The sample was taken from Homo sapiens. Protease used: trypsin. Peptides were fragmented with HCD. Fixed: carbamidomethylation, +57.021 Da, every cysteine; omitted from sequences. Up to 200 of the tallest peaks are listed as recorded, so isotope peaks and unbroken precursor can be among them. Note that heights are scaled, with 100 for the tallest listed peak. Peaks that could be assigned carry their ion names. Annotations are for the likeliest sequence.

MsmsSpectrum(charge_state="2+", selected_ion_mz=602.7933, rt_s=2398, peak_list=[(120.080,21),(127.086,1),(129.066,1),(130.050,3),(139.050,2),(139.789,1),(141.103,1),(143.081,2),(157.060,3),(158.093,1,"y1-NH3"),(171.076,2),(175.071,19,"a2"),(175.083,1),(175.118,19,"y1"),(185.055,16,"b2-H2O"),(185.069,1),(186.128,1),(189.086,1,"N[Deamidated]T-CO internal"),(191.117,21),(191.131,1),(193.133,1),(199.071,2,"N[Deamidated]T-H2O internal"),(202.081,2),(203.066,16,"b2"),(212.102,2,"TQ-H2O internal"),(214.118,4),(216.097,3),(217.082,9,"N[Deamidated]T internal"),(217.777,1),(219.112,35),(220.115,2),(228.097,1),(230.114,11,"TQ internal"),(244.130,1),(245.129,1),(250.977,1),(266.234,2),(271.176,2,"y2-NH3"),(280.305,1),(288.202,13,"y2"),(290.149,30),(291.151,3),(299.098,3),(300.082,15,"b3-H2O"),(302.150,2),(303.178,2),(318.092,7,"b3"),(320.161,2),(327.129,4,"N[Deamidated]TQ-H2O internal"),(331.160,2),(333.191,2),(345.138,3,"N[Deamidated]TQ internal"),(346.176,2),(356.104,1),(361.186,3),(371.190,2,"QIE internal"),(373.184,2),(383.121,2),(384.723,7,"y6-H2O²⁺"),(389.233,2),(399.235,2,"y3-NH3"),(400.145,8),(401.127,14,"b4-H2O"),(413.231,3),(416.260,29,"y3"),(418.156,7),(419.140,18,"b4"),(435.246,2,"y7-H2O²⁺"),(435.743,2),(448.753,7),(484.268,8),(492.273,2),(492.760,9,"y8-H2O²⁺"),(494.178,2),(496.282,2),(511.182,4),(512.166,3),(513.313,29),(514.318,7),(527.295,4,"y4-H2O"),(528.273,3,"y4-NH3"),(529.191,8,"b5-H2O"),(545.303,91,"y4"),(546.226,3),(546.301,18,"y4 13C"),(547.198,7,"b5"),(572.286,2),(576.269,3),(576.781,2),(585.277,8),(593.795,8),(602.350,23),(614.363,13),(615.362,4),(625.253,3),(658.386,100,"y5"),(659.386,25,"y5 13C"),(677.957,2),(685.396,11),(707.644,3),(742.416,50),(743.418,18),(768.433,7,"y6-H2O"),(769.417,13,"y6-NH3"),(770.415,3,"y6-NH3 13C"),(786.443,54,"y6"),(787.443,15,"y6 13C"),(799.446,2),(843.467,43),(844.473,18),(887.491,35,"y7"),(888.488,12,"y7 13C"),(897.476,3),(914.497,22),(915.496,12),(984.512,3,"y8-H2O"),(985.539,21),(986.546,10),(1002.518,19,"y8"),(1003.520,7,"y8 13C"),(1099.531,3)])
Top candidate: DSN[Deamidated]TQIEQLR
Match confidence: 99%
Also possible: n/a
Molecular formula: C48H81N15O21 | Theoretical neutral mass: 1203.5731 Da | Share of listed intensity explained: 54% | Backbone bonds with an ion: 8 of 9 | Species: Homo sapiens